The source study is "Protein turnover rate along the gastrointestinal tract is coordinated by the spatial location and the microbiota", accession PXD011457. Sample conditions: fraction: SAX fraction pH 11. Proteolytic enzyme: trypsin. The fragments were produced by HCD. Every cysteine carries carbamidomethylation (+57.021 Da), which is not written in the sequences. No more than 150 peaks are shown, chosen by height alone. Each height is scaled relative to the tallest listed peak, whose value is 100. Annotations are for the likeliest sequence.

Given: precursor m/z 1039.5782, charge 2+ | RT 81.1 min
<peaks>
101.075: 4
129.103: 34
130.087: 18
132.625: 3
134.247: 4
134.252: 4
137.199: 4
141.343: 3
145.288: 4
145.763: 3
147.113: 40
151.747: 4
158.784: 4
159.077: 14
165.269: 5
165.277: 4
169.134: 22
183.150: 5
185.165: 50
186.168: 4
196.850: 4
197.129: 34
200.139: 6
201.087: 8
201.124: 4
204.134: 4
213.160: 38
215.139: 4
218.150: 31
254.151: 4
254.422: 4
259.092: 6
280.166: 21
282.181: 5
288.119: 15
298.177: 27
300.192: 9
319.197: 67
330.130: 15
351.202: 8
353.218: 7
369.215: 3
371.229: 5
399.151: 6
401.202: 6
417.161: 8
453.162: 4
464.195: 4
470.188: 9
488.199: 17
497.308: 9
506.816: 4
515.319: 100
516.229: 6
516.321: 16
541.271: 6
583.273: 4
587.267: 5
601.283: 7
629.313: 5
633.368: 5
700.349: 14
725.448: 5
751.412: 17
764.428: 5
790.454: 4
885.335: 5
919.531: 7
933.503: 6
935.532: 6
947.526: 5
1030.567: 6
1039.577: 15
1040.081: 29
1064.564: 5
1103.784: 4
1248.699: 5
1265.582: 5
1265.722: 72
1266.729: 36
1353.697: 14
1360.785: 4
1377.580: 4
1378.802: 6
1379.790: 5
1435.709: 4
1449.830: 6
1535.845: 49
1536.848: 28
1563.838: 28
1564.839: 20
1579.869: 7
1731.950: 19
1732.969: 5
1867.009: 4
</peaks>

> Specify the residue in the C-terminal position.
Lysine (K)

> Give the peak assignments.
129.103: y(1)-18
130.087: y(1)-17
147.113: y(1)
159.077: int(SA)
169.134: int(PV-28)
185.165: a(2)
186.168: a(2) M+1
197.129: int(PV)
200.139: y(2)-18
201.087: int(AE)
201.124: y(2)-17
213.160: b(2)
218.150: y(2)
259.092: int(EE)
280.166: int(PVT-18)
282.181: b(3)-18
288.119: int(SAE)
298.177: int(PVT)
300.192: b(3)
319.197: y(3)
330.130: int(AEE)
353.218: b(4)-18
369.215: int(PVTA)
371.229: b(4)
401.202: int(ISAE)
417.161: int(SAEE)
497.308: y(5)-18
515.319: y(5)
516.321: y(5) M+1
541.271: int(PGRTE)
629.313: b(6)
633.368: y(12)^2+
700.349: b(7)
933.503: y(18)^2+
1030.567: precursor-18^2+
1039.577: precursor^2+
1040.081: precursor^2+ M+1
1248.699: y(12)-17
1265.722: y(12)
1266.729: y(12) M+1
1353.697: b(13)
1360.785: y(13)-18
1378.802: y(13)
1449.830: y(14)
1535.845: a(15)
1536.848: a(15) M+1
1563.838: b(15)
1564.839: b(15) M+1

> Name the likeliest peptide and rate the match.
VISAEEALPGRTEPIPVTAK
P(correct): 0.99

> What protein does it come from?
Mitochondrial peptide methionine sulfoxide reductase (Msra, Q9D6Y7), residues 28 to 47.

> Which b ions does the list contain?
b2, b3, b4, b6, b7, b13 and b15.

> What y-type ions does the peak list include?
y1, y2, y3, y5, y12, y13, y14 and y18.

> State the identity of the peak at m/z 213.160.
Assignment for m/z 213.160: b(2), i.e. the first 2 residues (VI), charge 1+.